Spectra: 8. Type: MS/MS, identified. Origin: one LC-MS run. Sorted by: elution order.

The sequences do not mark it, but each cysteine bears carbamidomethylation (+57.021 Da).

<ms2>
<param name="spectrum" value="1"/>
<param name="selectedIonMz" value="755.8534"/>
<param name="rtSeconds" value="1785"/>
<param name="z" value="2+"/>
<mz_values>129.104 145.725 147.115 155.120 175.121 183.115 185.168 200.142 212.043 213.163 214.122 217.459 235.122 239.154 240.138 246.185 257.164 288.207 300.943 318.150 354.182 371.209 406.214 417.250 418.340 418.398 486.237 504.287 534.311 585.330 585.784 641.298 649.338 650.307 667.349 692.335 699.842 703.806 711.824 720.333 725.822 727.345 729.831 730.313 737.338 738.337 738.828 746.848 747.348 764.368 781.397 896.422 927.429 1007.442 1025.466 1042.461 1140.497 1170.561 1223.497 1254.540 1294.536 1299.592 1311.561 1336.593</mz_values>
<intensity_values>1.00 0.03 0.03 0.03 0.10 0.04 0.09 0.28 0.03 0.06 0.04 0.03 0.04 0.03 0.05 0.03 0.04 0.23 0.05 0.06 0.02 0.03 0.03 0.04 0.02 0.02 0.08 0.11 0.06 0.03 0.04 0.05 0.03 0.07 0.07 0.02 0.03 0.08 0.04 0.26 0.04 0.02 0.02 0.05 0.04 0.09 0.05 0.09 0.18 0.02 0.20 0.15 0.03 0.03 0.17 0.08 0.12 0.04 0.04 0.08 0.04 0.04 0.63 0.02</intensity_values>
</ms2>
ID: AKGNDEDNYSELR, 0.99
Modifications: none | Monoisotopic mass: 1509.6696 Da | Error: +15.0 ppm | Explained intensity: 54% | Protein match: Probable transcriptional regulatory protein RAK27_11645 (RAK27_11645, A0AAW9K3K2)
Assignments:
y1: 175.121
y2: 288.207
y3: 417.250
y4: 504.287
y5: 667.349
y6: 781.397
y7: 896.422
y8: 1025.466
y9: 1140.497
y10: 1254.540
y11: 1311.561
y12(2+): 720.333
b2: 200.142
b3: 257.164
b4: 371.209
b5: 486.237
b7: 730.313
b11: 1223.497
b12: 1336.593
y5-H2O: 649.338
y6-NH3: 764.368
y11-NH3: 1294.536
y12-NH3(2+): 711.824
b2-NH3: 183.115
b3-H2O: 239.154
b3-NH3: 240.138
b4-NH3: 354.182
parent-H2O(2+): 746.848

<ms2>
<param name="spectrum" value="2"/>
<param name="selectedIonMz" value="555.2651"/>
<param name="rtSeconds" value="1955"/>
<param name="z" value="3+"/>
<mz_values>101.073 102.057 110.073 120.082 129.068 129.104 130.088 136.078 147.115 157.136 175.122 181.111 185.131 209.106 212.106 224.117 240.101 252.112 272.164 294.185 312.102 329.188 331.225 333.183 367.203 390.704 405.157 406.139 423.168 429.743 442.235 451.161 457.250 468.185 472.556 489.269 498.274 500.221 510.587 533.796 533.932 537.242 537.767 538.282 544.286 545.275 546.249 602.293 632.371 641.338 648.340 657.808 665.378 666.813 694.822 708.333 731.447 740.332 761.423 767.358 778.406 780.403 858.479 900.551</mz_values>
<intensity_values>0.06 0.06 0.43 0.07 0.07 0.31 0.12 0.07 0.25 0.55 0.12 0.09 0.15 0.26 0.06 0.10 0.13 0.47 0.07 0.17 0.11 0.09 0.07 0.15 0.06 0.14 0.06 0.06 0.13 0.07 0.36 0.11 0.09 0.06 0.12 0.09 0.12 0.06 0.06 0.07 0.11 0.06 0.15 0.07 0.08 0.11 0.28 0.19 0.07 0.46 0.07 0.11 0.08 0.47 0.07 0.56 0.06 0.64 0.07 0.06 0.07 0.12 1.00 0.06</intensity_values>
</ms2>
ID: ALM[Oxidation]EENELEEERR, 0.99
Modifications: oxidation on M3 | Monoisotopic mass: 1662.7519 Da | Error: +12.9 ppm | Explained intensity: 30%
Assignments:
y1: 175.122
y2: 331.225
y8(2+): 537.767
y9(2+): 602.293
y10(2+): 666.813
y11(2+): 740.332
b2: 185.131
y10-H2O(2+): 657.808
y11-CH4SO(2+): 708.333
a2: 157.136
parent-CH4SO(3+): 533.932
E immonium: 102.057

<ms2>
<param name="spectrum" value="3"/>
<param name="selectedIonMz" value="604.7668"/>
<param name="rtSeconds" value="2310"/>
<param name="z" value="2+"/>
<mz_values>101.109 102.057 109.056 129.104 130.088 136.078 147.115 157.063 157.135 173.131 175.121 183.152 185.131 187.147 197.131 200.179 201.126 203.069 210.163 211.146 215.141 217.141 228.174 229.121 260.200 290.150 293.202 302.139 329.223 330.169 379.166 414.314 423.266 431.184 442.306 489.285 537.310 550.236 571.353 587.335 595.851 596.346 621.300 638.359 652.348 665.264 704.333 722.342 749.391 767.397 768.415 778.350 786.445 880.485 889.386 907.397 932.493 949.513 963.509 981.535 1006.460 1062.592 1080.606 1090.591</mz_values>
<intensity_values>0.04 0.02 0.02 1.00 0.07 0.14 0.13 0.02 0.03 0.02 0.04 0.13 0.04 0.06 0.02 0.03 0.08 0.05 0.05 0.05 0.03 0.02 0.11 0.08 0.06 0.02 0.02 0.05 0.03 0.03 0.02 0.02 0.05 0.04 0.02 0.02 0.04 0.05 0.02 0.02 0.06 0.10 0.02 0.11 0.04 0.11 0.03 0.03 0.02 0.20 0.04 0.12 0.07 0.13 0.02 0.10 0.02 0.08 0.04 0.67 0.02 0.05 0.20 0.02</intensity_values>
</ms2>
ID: SDVEIDMEDR, 0.90
Modifications: none | Monoisotopic mass: 1207.5027 Da | Error: +13.5 ppm | Explained intensity: 13% | Protein match: D-alanine aminotransferase (dat, A0AAW9K5R7)
Assignments:
y1: 175.121
y2: 290.150
y4: 550.236
y5: 665.264
y6: 778.350
y7: 907.397
y8: 1006.460
b2: 203.069
b3: 302.139
b4: 431.184
y7-H2O: 889.386
E immonium: 102.057
Probably co-isolated: KVTIETNYLK, charge 2, m/z 604.86; its peaks: y1 147.115, b2 228.174, y2 260.200, b3 329.223, y3 423.266, b4 442.306, y4 537.310, b5 571.353, y5 638.359, b7 786.445, y7 880.485, b8 949.513, y8 981.535, b9 1062.592, y9 1080.606

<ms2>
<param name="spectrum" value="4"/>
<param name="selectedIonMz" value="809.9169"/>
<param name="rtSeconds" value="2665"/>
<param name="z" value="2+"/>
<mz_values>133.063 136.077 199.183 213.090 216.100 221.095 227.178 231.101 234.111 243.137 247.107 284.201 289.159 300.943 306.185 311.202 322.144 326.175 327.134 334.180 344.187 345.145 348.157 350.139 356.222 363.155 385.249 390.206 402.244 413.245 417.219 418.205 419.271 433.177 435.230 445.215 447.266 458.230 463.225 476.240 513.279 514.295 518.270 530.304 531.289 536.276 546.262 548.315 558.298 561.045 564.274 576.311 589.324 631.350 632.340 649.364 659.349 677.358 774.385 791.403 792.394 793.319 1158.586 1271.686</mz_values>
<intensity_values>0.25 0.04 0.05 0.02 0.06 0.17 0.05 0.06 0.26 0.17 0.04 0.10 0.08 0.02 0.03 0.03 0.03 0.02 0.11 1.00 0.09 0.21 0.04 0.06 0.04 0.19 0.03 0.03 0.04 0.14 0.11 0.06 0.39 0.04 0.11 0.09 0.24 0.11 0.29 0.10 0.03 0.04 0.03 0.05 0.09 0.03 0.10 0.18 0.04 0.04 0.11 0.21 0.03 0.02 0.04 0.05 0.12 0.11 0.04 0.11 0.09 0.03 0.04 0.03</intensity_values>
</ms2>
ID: KSEPFNASPSIITNN, 0.90
Modifications: none | Monoisotopic mass: 1617.7999 Da | Error: +12.0 ppm | Explained intensity: 6% | Protein match: Ferredoxin (RAK27_17480, A0AAW9K779)
Assignments:
y1: 133.063
y2: 247.107
y3: 348.157
b7: 774.385
b11: 1158.586
b12: 1271.686

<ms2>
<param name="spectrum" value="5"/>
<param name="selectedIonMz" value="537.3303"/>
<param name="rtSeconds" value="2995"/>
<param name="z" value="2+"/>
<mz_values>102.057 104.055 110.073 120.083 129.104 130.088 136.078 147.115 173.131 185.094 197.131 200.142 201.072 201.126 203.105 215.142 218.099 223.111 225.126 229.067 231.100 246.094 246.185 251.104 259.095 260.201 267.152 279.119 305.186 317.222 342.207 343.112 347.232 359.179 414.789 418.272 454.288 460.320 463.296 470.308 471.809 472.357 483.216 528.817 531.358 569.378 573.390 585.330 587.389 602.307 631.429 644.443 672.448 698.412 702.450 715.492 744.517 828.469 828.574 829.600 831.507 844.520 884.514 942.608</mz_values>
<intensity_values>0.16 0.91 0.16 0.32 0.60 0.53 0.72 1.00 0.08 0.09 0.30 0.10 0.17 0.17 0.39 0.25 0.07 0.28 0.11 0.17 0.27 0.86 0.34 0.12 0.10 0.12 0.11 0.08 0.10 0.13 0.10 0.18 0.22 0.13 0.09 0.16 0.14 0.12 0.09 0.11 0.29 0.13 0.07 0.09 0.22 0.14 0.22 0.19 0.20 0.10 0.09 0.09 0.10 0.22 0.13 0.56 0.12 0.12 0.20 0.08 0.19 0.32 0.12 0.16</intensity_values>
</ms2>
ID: MNIKDLLVK, 0.99
Modifications: none | Monoisotopic mass: 1072.6315 Da | Error: +13.6 ppm | Explained intensity: 44% | Protein match: Fructose-specific PTS transporter subunit EIIC (RAK27_05935, A0AAW9K4L0)
Assignments:
y1: 147.115
y2: 246.185
y4: 472.357
y5: 587.389
y7: 828.574
y7(2+): 414.789
y8: 942.608
y8(2+): 471.809
b2: 246.094
b3: 359.179
b5: 602.307
b7: 828.469
y1-H2O: 129.104
y1-NH3: 130.088
y5-H2O: 569.378
y8-NH3(2+): 463.296
b2-NH3: 229.067
a2: 218.099
parent-NH3(2+): 528.817
internal DLL: 342.207
M immonium: 104.055

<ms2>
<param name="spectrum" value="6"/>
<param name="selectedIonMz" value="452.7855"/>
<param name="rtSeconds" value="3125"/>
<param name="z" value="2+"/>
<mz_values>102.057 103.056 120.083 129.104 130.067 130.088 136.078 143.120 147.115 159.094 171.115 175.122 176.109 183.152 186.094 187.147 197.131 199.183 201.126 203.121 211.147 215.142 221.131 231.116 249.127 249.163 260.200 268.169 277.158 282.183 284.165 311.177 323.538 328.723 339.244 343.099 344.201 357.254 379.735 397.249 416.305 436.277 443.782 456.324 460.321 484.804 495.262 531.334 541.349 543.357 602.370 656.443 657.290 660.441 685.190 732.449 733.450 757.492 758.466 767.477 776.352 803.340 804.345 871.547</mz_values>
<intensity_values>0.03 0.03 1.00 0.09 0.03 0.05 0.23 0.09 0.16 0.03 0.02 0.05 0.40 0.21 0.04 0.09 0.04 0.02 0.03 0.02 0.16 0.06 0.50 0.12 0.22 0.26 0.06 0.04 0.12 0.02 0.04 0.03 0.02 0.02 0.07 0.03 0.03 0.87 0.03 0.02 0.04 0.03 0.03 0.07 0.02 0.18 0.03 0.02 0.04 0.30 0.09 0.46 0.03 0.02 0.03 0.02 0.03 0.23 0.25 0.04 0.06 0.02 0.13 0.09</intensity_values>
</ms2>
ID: FTISVPLK, 0.99
Modifications: none | Monoisotopic mass: 903.5430 Da | Error: +14.9 ppm | Explained intensity: 64% | Protein match: YpmS family protein (RAK27_17815, A0AAW9K750)
Assignments:
y1: 147.115
y2: 260.200
y3: 357.254
y4: 456.324
y5: 543.357
y6: 656.443
y6(2+): 328.723
y7: 757.492
b2: 249.127
y1-H2O: 129.104
y1-NH3: 130.088
y3-H2O: 339.244
b2-H2O: 231.116
b3-H2O: 344.201
a2: 221.131
parent-H2O(2+): 443.782
internal PL-CO: 183.152
internal TI-CO: 187.147
internal VP: 197.131
internal IS: 201.126
internal PL: 211.147
internal TI: 215.142
internal SVP: 284.165
internal ISVP: 397.249
F immonium: 120.083
Probably co-isolated: YIIPLGVADIKR, charge 3, m/z 453.29; its peaks: y1 175.122, b2 277.158, y3 416.305, y4 531.334, y5 602.370, y7 758.466, y8 871.547

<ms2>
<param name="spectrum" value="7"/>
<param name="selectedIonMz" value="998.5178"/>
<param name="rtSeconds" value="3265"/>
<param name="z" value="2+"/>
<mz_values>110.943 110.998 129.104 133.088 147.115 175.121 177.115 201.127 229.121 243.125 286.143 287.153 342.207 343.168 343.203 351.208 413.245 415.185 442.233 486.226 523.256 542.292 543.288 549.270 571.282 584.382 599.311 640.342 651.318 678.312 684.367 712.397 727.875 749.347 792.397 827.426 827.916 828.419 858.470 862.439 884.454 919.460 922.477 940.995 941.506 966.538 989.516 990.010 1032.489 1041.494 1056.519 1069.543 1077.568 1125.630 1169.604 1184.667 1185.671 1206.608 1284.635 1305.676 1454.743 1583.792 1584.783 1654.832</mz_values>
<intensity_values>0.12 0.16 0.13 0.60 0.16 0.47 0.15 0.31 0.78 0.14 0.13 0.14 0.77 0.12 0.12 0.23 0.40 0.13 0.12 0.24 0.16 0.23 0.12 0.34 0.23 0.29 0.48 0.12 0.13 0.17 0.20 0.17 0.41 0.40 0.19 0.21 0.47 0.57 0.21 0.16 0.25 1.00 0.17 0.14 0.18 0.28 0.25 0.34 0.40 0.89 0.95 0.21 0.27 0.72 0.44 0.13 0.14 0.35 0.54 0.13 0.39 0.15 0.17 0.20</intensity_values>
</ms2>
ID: DLIAEGIDIHGLAESTADR, 0.99
Modifications: none | Monoisotopic mass: 1994.9909 Da | Error: +15.1 ppm | Explained intensity: 61% | Protein match: ATP-binding cassette domain-containing protein (RAK27_07300, A0AAW9JS76)
Assignments:
y1: 175.121
y5: 549.270
y6: 678.312
y7: 749.347
y8: 862.439
y9: 919.460
y10: 1056.519
y11: 1169.604
y12: 1284.635
y14: 1454.743
y14(2+): 727.875
y15: 1583.792
y15(2+): 792.397
y16: 1654.832
y16(2+): 827.916
y17(2+): 884.454
y18(2+): 940.995
b2: 229.121
b3: 342.207
b4: 413.245
b5: 542.292
b6: 599.311
b7: 712.397
b8: 827.426
b10: 1077.568
a2: 201.127
parent-H2O(2+): 989.516
parent-NH3(2+): 990.010
internal GID: 286.143
internal EGID: 415.185
y16(2+) 13C: 828.419
y15 13C: 1584.783

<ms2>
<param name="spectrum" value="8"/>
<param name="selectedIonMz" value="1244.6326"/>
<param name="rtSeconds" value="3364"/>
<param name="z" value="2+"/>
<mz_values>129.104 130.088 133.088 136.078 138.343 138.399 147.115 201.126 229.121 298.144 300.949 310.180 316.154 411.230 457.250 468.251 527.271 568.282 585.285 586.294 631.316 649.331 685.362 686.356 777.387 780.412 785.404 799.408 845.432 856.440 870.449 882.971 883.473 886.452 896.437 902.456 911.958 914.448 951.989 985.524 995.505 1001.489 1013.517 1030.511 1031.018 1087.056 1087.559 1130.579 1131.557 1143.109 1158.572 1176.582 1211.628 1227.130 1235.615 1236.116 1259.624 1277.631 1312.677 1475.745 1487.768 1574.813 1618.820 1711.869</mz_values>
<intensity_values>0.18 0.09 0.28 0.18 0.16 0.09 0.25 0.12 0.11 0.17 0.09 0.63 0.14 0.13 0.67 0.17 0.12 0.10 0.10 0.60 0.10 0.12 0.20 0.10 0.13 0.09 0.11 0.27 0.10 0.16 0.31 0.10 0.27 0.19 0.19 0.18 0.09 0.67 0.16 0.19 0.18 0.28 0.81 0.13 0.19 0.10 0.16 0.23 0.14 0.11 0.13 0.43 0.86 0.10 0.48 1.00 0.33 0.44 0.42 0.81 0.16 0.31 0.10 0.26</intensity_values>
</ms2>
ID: EVSLGYQHVYTPIMANVEFYK, 0.99
Modifications: none | Monoisotopic mass: 2487.2144 Da | Error: +14.5 ppm | Explained intensity: 89% | Protein match: Threonine--tRNA ligase (thrS, A0AAW9KAG6)
Assignments:
y1: 147.115
y2: 310.180
y3: 457.250
y4: 586.294
y5: 685.362
y6: 799.408
y7: 870.449
y8: 1001.489
y10: 1211.628
y11: 1312.677
y12: 1475.745
y13: 1574.813
y14: 1711.869
y14(2+): 856.440
y17(2+): 1030.511
y18(2+): 1087.056
y19(2+): 1130.579
b2: 229.121
b3: 316.154
b6: 649.331
b7: 777.387
b8: 914.448
b9: 1013.517
b10: 1176.582
b11: 1277.631
b13: 1487.768
b14: 1618.820
b15(2+): 845.432
b16(2+): 902.456
b17(2+): 951.989
y1-H2O: 129.104
y1-NH3: 130.088
y4-H2O: 568.282
y15-NH3(2+): 911.958
b3-H2O: 298.144
b4-H2O: 411.230
b5-H2O: 468.251
b6-H2O: 631.316
b8-H2O: 896.437
b9-H2O: 995.505
b10-H2O: 1158.572
b11-H2O: 1259.624
a2: 201.126
a8: 886.452
a9: 985.524
parent-H2O(2+): 1235.615
parent-NH3(2+): 1236.116
internal PIMAN: 527.271
Y immonium: 136.078
y17(2+) 13C: 1031.018
y18(2+) 13C: 1087.559

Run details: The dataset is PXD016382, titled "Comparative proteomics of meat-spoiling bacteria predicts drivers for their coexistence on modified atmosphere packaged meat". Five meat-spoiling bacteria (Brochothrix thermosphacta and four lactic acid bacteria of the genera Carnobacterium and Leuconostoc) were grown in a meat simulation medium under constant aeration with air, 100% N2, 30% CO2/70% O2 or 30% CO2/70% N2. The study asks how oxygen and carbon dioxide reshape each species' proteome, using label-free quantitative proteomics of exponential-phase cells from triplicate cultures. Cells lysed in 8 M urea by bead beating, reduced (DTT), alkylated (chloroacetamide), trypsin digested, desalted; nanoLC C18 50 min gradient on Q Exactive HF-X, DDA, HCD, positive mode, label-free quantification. Digestion: trypsin. The peptide ions were fragmented by HCD; the mass spectrometer was Q Exactive HF-X.